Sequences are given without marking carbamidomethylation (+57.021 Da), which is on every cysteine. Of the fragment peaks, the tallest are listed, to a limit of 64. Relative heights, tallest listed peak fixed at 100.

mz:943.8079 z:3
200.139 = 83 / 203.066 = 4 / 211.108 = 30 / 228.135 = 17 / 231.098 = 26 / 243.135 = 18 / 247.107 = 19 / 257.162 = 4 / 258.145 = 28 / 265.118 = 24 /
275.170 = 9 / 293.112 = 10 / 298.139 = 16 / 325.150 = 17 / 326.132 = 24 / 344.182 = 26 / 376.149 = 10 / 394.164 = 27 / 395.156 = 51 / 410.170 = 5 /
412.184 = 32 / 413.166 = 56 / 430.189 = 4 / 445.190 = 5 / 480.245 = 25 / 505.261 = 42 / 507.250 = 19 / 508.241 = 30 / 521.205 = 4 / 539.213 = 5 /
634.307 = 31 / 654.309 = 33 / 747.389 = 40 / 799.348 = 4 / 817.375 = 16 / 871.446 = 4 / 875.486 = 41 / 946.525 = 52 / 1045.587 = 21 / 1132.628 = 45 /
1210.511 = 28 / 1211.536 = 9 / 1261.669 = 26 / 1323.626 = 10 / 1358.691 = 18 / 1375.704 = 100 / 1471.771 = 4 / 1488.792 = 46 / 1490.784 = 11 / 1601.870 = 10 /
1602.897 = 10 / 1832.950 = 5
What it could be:
1. QVDSIEYYTELINESVAKLETEQK (prob. 0.99)
Formula: C124H197N29O46
Calculated monoisotopic mass: 2828.3967 Da
Backbone bonds with an ion: 14 of 23
Precursor neutral mass: 2828.402 Da
Residues the ladder does not order: Q1-V2, D3-S4, I5-E10, T21-E22, Q23-K24
Ion assignments: {"a2": 200.14, "internal-DS": 203.07, "b2-NH3": 211.11, "b2": 228.14, "internal-TE": 231.10, "internal-IE": 243.14, "internal-YT-H2O": 247.11, "y2-H2O": 257.16, "y2-NH3": 258.15, "internal-YT": 265.12, "y2": 275.17, "internal-EY": 293.11, "b3-H2O": 325.15, "b3-NH3": 326.13, "internal-TEL": 344.18, "internal-YTE-H2O": 376.15, "internal-YTE": 394.16, "b4-H2O": 412.18, "b4-NH3": 413.17, "b4": 430.19, "y4": 505.26, "y5": 634.31, "b6-H2O": 654.31, "y6": 747.39, "b7-H2O": 817.38, "y7": 875.49, "y8": 946.53, "y9": 1045.59, "y10": 1132.63, "b10-H2O": 1210.51, "y11": 1261.67, "b11-H2O": 1323.63, "y12-NH3": 1358.69, "y12": 1375.70, "y13-NH3": 1471.77, "y13": 1488.79, "y14": 1601.87}

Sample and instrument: Biological source: Arabidopsis thaliana. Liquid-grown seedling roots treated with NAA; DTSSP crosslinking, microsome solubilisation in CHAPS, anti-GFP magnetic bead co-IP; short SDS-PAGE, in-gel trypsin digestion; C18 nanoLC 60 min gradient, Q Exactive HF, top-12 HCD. Sample conditions: strain: Col-0; material: roots; treatment: naphthyl acetic acid; dose: 5 µM; time: 3 days after treatment (17 days growth); medium: 0.3x Murashige and Skoog, 1% sucrose, liquid; extract: anti-GFP co-immunoprecipitation of crosslinked microsomes. Proteins were cut into peptides with trypsin.